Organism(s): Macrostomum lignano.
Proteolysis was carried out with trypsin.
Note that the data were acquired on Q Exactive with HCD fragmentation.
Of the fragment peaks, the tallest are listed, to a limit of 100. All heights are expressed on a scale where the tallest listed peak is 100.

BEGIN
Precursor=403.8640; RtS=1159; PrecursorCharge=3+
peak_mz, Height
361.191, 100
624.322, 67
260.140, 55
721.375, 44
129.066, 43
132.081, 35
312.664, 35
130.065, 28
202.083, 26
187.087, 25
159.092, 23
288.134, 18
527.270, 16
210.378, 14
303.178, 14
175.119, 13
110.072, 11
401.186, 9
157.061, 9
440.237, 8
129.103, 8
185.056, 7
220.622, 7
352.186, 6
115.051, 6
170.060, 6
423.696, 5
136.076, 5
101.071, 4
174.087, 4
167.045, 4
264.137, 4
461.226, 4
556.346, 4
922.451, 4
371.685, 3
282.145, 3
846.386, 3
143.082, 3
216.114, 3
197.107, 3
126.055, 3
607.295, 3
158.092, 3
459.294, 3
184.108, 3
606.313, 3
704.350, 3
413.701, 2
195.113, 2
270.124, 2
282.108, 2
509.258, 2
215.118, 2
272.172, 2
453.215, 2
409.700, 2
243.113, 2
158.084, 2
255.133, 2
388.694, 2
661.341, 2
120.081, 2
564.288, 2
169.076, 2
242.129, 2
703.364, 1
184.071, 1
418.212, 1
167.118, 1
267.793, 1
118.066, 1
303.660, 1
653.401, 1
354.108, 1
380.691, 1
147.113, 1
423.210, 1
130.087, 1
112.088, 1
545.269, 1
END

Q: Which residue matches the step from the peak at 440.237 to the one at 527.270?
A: The observed gap, 87.033, agrees with the residue mass of serine (S), 87.032.

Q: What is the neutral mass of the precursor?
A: Neutral mass: 1208.570 Da; formula: (m/z − 1.00728) × 3.

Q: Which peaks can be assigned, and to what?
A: 175.119 y1 +R, 303.178 y3 +GA, 440.237 y4 +H, 220.622 y4++, 527.270 y5 +S, 264.137 y5++, 624.322 y6 +P, 312.664 y6++, 721.375 y7 +P, 361.191 y7++, 418.212 y8++ +N, 922.451 y9 +S, 288.134 b2 +TW, 158.092 y1-NH3, 423.210 y4-NH3, 509.258 y5-H2O, 255.133 y5-H2O++, 606.313 y6-H2O, 607.295 y6-NH3, 303.660 y6-H2O++, 703.364 y7-H2O, 704.350 y7-NH3, 352.186 y7-H2O++, 409.700 y8-NH3++, 453.215 y9-NH3++, 270.124 b2-H2O, 260.140 a2, 101.071 internal GA-CO, 129.066 internal GA, 167.118 internal PP-CO, 174.087 internal SN-CO, 184.071 internal SN-H2O, 195.113 internal PP, 202.083 internal SN, 282.145 internal PPS, 110.072 imm H, 112.088 imm R-NH3, 159.092 imm W

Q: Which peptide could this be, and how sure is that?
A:
  TWSNPPSHGAR [firm, 99%]